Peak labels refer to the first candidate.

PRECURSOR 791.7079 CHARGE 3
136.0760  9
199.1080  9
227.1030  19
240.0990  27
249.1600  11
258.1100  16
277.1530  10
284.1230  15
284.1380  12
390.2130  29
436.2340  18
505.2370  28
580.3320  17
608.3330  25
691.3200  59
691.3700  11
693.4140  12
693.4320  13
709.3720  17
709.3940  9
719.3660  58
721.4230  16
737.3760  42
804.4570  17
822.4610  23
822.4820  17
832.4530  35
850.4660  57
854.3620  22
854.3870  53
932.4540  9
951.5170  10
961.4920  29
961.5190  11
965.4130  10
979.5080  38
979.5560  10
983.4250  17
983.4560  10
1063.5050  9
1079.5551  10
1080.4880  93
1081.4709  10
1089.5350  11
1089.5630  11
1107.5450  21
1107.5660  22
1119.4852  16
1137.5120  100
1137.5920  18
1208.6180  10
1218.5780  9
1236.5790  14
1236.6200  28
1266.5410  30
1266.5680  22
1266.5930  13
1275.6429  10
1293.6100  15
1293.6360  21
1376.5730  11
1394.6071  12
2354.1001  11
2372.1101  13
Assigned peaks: y3 at 390.2130 | y4 at 505.2370 | y5 at 691.3200 | y6 at 854.3870 | y7 at 983.4250 | y8 at 1080.4880 | y9 at 1137.5120 | y10 at 1266.5410 | y11 at 1394.6071 | b2 at 227.1030 | b6 at 737.3760 | b7 at 850.4660 | b8 at 979.5080 | b9 at 1107.5660 | b10 at 1236.6200 | b11 at 1293.6100 | y7-H2O at 965.4130 | y9-H2O at 1119.4852 | y11-H2O at 1376.5730 | b4-H2O at 436.2340 | b6-H2O at 719.3660 | b7-H2O at 832.4530 | b8-H2O at 961.4920 | b9-H2O at 1089.5350 | b10-H2O at 1218.5780 | b11-H2O at 1275.6429 | b16-H2O²⁺ at 983.4560 | a2 at 199.1080 | a7 at 822.4610 | a8 at 951.5170 | a10 at 1208.6180 | internal EQ-H2O at 240.0990 | internal EQ at 258.1100 | internal EGP at 284.1230 | internal PW at 284.1380 | internal PRAPW at 608.3330 | internal PRAPWI at 721.4230 | Y immonium at 136.0760
Peptide matches:
  EPRAPWIEQEGPEYWDRNT (firm)
Mods: none
Monoisotopic mass: 2372.0822 Da
Precursor mass error: +8.3 ppm
Share of listed intensity explained: 74%
Bond coverage: 12 of 18
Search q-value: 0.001
Taxon: Homo sapiens

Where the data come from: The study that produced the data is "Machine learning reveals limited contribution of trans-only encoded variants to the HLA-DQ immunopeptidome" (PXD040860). The sample was sourced from Homo sapiens. Recorded for this sample: run type: fraction series; strain: IHW09023; material: HLA-homozygous B lymphoblastoid cells; medium: RPMI with 15% fetal bovine serum and sodium pyruvate; extract: HLA-DQ-bound peptides (SPVL3 antibody affinity eluate); fraction: RP-HPLC fraction 22. Proteolytic digestion was not part of the sample preparation. Recorded on TripleTOF 5600.